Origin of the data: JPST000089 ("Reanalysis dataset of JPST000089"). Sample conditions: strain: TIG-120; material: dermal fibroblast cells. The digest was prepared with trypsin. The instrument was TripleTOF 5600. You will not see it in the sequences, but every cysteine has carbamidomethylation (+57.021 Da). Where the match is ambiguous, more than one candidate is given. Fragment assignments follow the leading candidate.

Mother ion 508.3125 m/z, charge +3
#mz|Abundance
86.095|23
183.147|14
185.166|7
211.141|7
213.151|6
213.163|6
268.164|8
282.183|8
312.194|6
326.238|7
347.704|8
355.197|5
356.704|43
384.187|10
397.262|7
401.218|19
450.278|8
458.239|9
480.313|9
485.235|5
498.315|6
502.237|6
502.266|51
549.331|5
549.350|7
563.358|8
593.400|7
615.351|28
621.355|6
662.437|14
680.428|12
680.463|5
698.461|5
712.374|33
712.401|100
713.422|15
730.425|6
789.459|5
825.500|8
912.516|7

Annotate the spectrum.
712.401  y6
502.266  y4
356.704  y6(2+)
615.351  y5
86.095  imm L/I
401.218  y3
680.428  b7-H2O
384.187  y3-NH3
480.313  b5-H2O
347.704  y6-H2O(2+)
825.500  y7
185.166  a2
326.238  b3
912.516  y8
593.400  b6-H2O
213.163  b2
312.194  int. PIT
698.461  b7
485.235  y4-NH3

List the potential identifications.
VLLATLSIPITPER
Confidence in the match: 0.99

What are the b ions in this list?
b2, b3 and b7.

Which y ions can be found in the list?
y3, y4, y5, y6, y7 and y8.

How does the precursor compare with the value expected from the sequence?
Theoretical m/z 508.3116; mass error +1.7 ppm.

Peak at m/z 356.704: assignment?
The peak at m/z 356.704 is the ion y6(2+), which here means the last 6 residues (PITPER), charge 2+.